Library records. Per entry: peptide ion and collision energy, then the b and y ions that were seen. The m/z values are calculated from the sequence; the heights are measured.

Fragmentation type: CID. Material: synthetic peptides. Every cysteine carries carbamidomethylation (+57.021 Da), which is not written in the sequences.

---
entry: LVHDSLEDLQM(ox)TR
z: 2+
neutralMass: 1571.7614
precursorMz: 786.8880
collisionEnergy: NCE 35
mzs: [276.167, 350.219, 423.202, 465.246, 511.253, 551.261, 552.278, 612.282, 649.308, 664.345, 665.362, 680.812, 699.832, 730.346, 779.372, 794.404, 908.414, 909.431, 1021.498, 1022.515, 1108.530, 1150.574, 1223.557, 1297.609, 1360.616, 1398.657]
intensities: [2, 6, 4, 7, 2, 6, 7, 1, 19, 13, 12, 100, 1, 7, 12, 3, 18, 13, 8, 10, 15, 4, 15, 3, 4, 2]
label: ["y2", "b3", "y3", "b4", "y8^2+", "y4", "b5", "y10^2+", "b11^2+", "y5", "b6", "y11^2+", "b12^2+", "y12^2+", "y6", "b7", "y7", "b8", "y8", "b9", "y9", "b10", "y10", "b11", "y11", "b12"]

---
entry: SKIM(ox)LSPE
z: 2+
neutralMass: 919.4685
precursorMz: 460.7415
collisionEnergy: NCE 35
mzs: [148.060, 216.134, 245.113, 329.218, 332.145, 338.689, 387.215, 417.225, 445.229, 476.254, 589.338, 592.265, 676.370, 705.349, 773.423]
intensities: [5, 10, 100, 5, 48, 1, 16, 4, 13, 17, 49, 5, 95, 16, 3]
label: ["y1", "b2", "y2", "b3", "y3", "b6^2+", "b7^2+", "y7^2+", "y4", "b4", "b5", "y5", "b6", "y6", "b7"]

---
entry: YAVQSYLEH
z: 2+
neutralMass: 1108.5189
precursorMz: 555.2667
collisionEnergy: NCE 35
mzs: [235.108, 285.119, 334.176, 388.682, 398.203, 438.217, 462.235, 473.735, 549.267, 561.267, 648.299, 712.330, 776.357, 825.414, 875.426, 946.463, 954.457]
intensities: [54, 5, 25, 5, 15, 68, 24, 6, 2, 9, 100, 7, 85, 4, 84, 10, 5]
label: ["b2", "y2", "b3", "y6^2+", "y3", "y7^2+", "b4", "y8^2+", "b5", "y4", "y5", "b6", "y6", "b7", "y7", "y8", "b8"]

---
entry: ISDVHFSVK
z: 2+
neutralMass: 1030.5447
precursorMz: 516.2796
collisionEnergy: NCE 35
mzs: [147.113, 201.123, 240.644, 246.181, 276.642, 309.174, 316.150, 333.213, 358.708, 393.693, 415.219, 416.222, 443.227, 459.738, 480.282, 552.278, 617.341, 699.346, 716.409, 786.378, 831.436, 885.446, 918.468]
intensities: [2, 10, 2, 2, 2, 5, 13, 11, 15, 2, 7, 54, 4, 100, 25, 12, 37, 9, 18, 3, 40, 10, 27]
label: ["y1", "b2", "y4^2+", "y2", "b5^2+", "y5^2+", "b3", "y3", "y6^2+", "b7^2+", "b4", "y7^2+", "b8^2+", "y8^2+", "y4", "b5", "y5", "b6", "y6", "b7", "y7", "b8", "y8"]

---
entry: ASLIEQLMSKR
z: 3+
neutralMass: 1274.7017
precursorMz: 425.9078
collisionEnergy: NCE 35
mzs: [159.076, 261.147, 272.160, 381.718, 385.245, 390.246, 446.239, 502.781, 559.324, 602.840]
intensities: [9, 3, 3, 4, 10, 1, 29, 59, 100, 18]
label: ["b2", "y4^2+", "b3", "y6^2+", "b4", "y3", "y7^2+", "y8^2+", "y9^2+", "y10^2+"]

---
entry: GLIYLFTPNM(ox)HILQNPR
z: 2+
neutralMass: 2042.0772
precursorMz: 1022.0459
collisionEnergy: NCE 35
mzs: [386.215, 447.260, 514.273, 560.344, 618.319, 627.357, 668.843, 707.413, 740.441, 742.377, 798.919, 808.460, 877.500, 880.451, 936.993, 1138.579, 1166.591, 1235.631, 1303.650, 1336.679, 1416.734, 1483.747, 1529.818, 1596.832, 1657.877, 1771.920]
intensities: [5, 5, 11, 3, 7, 21, 7, 8, 8, 5, 8, 15, 10, 18, 7, 5, 5, 100, 3, 52, 20, 28, 8, 5, 11, 10]
label: ["y3", "b4", "y4", "b5", "y10^2+", "y5", "y11^2+", "b6", "y6", "y12^2+", "y13^2+", "b7", "y7", "y14^2+", "y15^2+", "y9", "b10", "y10", "b11", "y11", "b12", "y12", "b13", "y13", "b14", "b15"]

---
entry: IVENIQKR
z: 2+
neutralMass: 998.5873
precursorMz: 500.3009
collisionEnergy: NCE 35
mzs: [175.119, 213.160, 303.214, 329.703, 342.202, 394.225, 413.245, 431.272, 443.759, 456.245, 544.357, 569.329, 658.399, 787.442, 825.483]
intensities: [50, 31, 19, 12, 12, 69, 12, 38, 100, 31, 25, 12, 44, 100, 38]
label: ["y1", "b2", "y2", "y5^2+", "b3", "y6^2+", "b7^2+", "y3", "y7^2+", "b4", "y4", "b5", "y5", "y6", "b7"]

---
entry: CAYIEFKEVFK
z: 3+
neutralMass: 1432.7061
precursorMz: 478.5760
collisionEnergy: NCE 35
mzs: [147.113, 232.075, 294.181, 325.697, 393.250, 395.138, 399.231, 456.718, 463.753, 508.222, 520.295, 521.239, 522.292, 570.773, 601.826, 637.265, 644.308, 650.387, 784.333, 797.456, 926.498, 1041.471, 1140.539]
intensities: [2, 12, 4, 3, 6, 15, 97, 1, 12, 5, 29, 24, 16, 3, 100, 61, 3, 6, 2, 7, 8, 2, 2]
label: ["y1", "b2", "y2", "y5^2+", "y3", "b3", "y6^2+", "b7^2+", "y7^2+", "b4", "y8^2+", "b8^2+", "y4", "b9^2+", "y9^2+", "b5", "b10^2+", "y5", "b6", "y6", "y7", "b8", "b9"]